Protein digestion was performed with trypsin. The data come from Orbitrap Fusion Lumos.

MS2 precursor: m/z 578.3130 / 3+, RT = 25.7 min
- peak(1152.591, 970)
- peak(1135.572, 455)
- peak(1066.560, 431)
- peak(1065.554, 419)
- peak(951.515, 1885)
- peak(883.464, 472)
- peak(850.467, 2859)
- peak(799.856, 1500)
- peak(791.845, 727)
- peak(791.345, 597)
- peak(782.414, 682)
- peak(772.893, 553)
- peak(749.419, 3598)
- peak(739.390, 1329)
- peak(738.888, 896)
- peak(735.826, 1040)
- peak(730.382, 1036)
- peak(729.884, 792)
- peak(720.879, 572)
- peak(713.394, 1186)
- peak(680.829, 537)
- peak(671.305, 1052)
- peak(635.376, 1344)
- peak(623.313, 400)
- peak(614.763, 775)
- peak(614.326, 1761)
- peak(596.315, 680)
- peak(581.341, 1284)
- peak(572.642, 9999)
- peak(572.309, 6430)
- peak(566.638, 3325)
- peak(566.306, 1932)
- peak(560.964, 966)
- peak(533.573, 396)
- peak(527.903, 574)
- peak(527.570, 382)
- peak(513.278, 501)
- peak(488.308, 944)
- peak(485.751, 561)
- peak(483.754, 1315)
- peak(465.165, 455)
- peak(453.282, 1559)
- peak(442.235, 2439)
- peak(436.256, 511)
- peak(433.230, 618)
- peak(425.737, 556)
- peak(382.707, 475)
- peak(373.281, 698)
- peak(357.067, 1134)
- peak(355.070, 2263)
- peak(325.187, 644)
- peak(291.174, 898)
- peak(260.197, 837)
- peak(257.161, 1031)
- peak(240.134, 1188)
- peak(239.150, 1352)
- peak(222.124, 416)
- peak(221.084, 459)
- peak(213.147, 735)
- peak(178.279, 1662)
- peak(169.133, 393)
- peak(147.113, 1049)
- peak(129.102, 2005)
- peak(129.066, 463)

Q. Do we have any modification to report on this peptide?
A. No modification to report.

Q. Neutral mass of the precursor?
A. The m/z less the proton mass (1.00728), all multiplied by 3, is 1731.917 Da.

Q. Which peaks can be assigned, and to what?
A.
- y1, 147.113
- y2, 260.197
- y3, 373.281
- y4, 488.308
- y5, 635.376
- y6, 749.419
- y7, 850.467
- y7(2+), 425.737
- y8, 951.515
- y9, 1065.554
- y10, 1152.591
- y13(2+), 738.888
- b2, 257.161
- b4, 453.282
- b5, 581.341
- b5(2+), 291.174
- b7, 782.414
- b8, 883.464
- b8(2+), 442.235
- b11(2+), 623.313
- b12(2+), 680.829
- y1-H2O, 129.102
- y10-NH3, 1135.572
- y13-H2O(2+), 729.884
- y13-NH3(2+), 730.382
- b2-H2O, 239.150
- b2-NH3, 240.134
- b4-NH3, 436.256
- b7-H2O(2+), 382.707
- b8-H2O(2+), 433.230
- b9-H2O(2+), 483.754
- prec-H2O(3+), 572.309
- prec-NH3(3+), 572.642
- internal QPV, 325.187
- y13(2+) M+1, 739.390
- y9 M+1, 1066.560

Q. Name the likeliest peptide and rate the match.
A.
#1 KQPVQSNTTNFDILK (99%)

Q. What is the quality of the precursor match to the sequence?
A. Calculated m/z 578.3125 implies an error of +0.9 ppm.

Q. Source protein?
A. Cell cycle protein GpsB (gpsB, P0CI74), residues 68 to 82.

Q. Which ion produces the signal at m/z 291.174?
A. Ion b5(2+) is the peak at m/z 291.174: the first 5 residues (KQPVQ), charge 2+.